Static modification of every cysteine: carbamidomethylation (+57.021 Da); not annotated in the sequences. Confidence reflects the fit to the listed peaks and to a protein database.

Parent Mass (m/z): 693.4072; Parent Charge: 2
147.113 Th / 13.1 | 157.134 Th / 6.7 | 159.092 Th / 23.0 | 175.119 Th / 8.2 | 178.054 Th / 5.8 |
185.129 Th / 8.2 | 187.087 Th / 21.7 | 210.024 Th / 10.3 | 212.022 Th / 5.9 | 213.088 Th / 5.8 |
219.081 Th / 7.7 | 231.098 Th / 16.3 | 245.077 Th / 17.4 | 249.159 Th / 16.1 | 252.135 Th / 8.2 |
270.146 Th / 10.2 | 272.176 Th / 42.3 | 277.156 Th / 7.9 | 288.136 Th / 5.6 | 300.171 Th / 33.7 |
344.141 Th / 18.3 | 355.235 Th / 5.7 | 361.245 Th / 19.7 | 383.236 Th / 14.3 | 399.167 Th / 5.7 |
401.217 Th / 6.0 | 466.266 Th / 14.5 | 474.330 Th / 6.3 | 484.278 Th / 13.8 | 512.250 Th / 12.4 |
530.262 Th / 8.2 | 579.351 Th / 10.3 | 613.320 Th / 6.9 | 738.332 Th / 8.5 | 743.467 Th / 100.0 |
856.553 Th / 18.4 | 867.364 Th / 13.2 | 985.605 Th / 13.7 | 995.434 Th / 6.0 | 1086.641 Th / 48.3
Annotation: 147.113 [y1], 361.245 [y3], 474.330 [y4], 743.467 [y7], 856.553 [y8], 1086.641 [y10], 300.171 [b2], 401.217 [b3], 530.262 [b4], 512.250 [b4-H2O], 272.176 [a2], 157.134 [internal AI-CO], 185.129 [internal AI], 213.088 [internal TE-H2O], 231.098 [internal TE], 252.135 [internal PTA-H2O], 270.146 [internal PTA], 288.136 [internal WT], 484.278 [internal PTAIT], 159.092 [immonium W]
Possible peptides: {"LWTEIPTAITIK": "almost certain, 99%"}
Formula: C66H108N14O18
Intensity explained: 65%
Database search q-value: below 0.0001
Species: Homo sapiens
Neutral mass: 1384.800 Da
Residues the ladder does not order: L1-W2, P6-A8, T10-I11

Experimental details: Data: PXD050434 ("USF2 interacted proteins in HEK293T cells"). The sample originates from Homo sapiens. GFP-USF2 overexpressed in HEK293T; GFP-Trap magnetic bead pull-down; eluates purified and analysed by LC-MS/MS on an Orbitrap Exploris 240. The sample: strain: HEK293T; material: cells; genotype: overexpression of GFP-USF2; treatment: GFP-Trap pull-down (bait GFP-USF2); extract: GFP-Trap eluate. Digestion: trypsin. Instrument: Orbitrap Exploris 240; fragmentation: HCD.